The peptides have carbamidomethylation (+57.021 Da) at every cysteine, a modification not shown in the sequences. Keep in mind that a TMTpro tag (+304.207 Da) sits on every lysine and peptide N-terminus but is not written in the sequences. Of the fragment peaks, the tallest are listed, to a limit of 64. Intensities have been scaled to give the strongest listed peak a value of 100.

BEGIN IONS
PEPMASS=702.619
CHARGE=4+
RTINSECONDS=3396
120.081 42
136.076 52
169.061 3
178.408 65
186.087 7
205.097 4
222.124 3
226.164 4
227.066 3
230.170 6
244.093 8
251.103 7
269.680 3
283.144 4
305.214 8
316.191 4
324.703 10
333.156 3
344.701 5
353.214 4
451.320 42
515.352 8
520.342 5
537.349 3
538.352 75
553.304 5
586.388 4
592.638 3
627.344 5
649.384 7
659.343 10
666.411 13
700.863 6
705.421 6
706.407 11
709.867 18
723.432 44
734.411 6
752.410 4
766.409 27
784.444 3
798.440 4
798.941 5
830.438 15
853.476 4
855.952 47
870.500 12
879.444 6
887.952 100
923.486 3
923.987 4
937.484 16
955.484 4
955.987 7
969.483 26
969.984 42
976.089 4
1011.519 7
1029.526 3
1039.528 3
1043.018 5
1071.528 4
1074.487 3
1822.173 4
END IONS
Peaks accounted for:
  451.320 y1
  226.164 y1²⁺
  538.352 y2
  269.680 y2²⁺
  666.411 y3
  723.432 y4
  870.500 y5
  515.352 b2
  586.388 b3
  553.304 b7²⁺
  659.343 b9²⁺
  709.867 b10²⁺
  766.409 b11²⁺
  830.438 b12²⁺
  887.952 b13²⁺
  969.483 b14²⁺
  1043.018 b15²⁺
  1071.528 b16²⁺
  520.342 y2-H2O
  649.384 y3-NH3
  324.703 y3-H2O²⁺
  705.421 y4-H2O
  706.407 y4-NH3
  353.214 y4-H2O²⁺
  853.476 y5-NH3
  700.863 b10-H2O²⁺
  879.444 b13-NH3²⁺
  186.087 internal GQ
  205.097 internal FG
  244.093 internal QD
  333.156 internal FGQ
  120.081 F immonium
  136.076 Y immonium
  305.214 whole tag
  969.984 b14²⁺ iso1
Peptide matches:
1. PLADTM[+15.9949]RPDTLQDYFGQSK	0.99
PTMs: oxidation on M6
Matched intensity: 73%
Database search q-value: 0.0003
Protein match: ATPase WRNIP1 (WRNIP1, Q96S55)
Residues: 226-244
Organism: Homo sapiens
Neutral mass: 2806.447 Da
Order not fixed by the main ion series: P1-L2, D4-R7, P8-D9

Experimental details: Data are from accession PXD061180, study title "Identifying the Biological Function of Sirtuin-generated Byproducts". This sample is of Homo sapiens origin. Experimental condition: strain: HCT116; material: cell lysate; extract: soluble fraction after 48-58 °C heat gradient; multiplexed treatments: water control, O-acetyl-ADP-ribose, ADP-ribose, nicotinamide, NAD, AMP (1 mM each). Enzyme: trypsin. Instrument = Orbitrap Fusion Lumos; fragmentation = HCD.